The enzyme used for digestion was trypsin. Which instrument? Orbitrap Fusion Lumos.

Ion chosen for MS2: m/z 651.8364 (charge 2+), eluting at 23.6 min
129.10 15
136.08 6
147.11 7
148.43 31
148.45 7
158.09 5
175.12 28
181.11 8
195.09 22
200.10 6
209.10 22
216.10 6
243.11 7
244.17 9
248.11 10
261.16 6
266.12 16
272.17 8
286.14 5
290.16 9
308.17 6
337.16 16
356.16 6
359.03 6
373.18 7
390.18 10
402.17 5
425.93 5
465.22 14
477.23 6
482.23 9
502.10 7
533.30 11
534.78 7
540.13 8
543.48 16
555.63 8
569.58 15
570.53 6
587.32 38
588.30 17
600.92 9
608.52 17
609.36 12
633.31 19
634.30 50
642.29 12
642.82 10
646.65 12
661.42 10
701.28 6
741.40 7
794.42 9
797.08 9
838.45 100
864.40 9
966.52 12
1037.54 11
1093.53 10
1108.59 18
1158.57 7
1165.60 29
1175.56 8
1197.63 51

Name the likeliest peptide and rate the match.
#1 HGAAQPAHTVTGR (0.99)

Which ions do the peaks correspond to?
ion	m/z
y8	838.45
y12	1165.60
y1	175.12
b2	195.09
b7	633.31
y11	1108.59
b3	266.12
b4	337.16
b5	465.22
y9	966.52
y10	1037.54
y5	533.30
b3-18	248.11
y7	741.40
b10-17^2	477.23
y1-17	158.09

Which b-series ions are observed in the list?
b2, b3, b4, b5 and b7.

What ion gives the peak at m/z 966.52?
That's y9 at m/z 966.52, in other words the last 9 residues (QPAHTVTGR), charge 1+.

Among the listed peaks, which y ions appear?
y1, y5, y7, y8, y9, y10, y11 and y12.

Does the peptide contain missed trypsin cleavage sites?
Missed sites: 0.